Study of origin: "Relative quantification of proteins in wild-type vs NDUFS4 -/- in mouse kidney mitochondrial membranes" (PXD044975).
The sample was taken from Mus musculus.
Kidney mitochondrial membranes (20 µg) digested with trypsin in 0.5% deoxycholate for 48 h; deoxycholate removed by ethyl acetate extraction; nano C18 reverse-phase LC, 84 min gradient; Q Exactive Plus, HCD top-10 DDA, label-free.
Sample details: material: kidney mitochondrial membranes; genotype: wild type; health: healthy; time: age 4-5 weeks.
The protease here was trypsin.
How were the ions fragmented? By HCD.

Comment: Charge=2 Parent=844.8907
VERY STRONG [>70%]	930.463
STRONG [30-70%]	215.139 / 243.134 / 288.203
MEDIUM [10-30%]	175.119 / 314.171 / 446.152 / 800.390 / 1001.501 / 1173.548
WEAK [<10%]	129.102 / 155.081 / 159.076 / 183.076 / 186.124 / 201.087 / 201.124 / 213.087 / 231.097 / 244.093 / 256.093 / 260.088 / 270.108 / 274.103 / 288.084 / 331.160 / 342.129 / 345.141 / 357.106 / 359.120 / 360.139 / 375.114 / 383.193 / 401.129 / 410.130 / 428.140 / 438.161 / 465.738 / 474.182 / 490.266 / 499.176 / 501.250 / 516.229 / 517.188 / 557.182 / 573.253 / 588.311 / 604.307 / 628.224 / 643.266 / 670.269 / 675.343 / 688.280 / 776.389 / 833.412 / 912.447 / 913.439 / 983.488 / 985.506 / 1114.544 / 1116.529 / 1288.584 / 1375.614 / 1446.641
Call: LEASDGDAPGTANSDLR
How sure: 99%
Modifications: none
Calculated mass: 1687.7649 Da
Mass error: +1.1 ppm
Matched intensity: 78%
Bonds covered: 14 of 16
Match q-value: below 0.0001
Protein match: Cadherin-16 (Cdh16, O88338)
Residues: 150-166
Taxon: Mus musculus
Neutral mass: 1687.767 Da
Peptide ends: one end was not made by the enzyme
Order not fixed by the main ion series: L1-E2, S14-D15
Fragment ions: 175.119: y1, 288.203: y2, 490.266: y4, 604.307: y5, 675.343: y6, 776.389: y7, 833.412: y8, 930.463: y9, 465.738: y9++, 1001.501: y10, 501.250: y10++, 1116.529: y11, 1173.548: y12, 1288.584: y13, 1375.614: y14, 1446.641: y15, 243.134: b2, 314.171: b3, 516.229: b5, 573.253: b6, 688.280: b7, 912.447: y9-H2O, 913.439: y9-NH3, 983.488: y10-H2O, 383.193: b4-H2O, 670.269: b7-H2O, 215.139: a2, 155.081: internal-PG, 159.076: internal-AS, 183.076: internal-EA-H2O, 201.087: internal-EA, 244.093: internal-GDA, 256.093: internal-ASD-H2O, 260.088: internal-SDG, 274.103: internal-ASD, 288.084: internal-DGD, 359.120: internal-DGDA, 375.114: internal-SDGD